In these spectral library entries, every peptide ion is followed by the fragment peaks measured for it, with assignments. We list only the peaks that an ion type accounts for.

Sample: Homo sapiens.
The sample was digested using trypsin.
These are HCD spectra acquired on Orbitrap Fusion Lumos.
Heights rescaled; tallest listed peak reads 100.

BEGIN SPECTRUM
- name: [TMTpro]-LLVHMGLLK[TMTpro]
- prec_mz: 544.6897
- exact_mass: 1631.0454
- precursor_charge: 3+
|m/z (Th)|Intensity|Ion|
|-----|-----|-----|
|110.071|74|imm H|
|269.106|5|internal HM|
|302.153|3|internal MGL|
|305.214|6|tag ion|
|326.129|2|internal HMG|
|384.258|48|b4²⁺|
|390.304|4|a1|
|418.298|19|b1|
|439.212|2|internal HMGL|
|449.779|11|b5²⁺|
|451.320|43|y1|
|478.289|32|b6²⁺|
|501.808|6|y6²⁺|
|503.388|3|a2|
|531.383|49|b2|
|534.832|6|b7²⁺|
|564.404|37|y2|
|602.457|6|a3|
|630.451|100|b3|
|677.487|6|y3|
|716.497|2|y4-H2O|
|734.509|37|y4|
|739.516|2|a4|
|767.509|7|b4|
|865.550|18|y5|
|955.574|2|b6|
|1002.610|5|y6|
END SPECTRUM
Confidence: 99%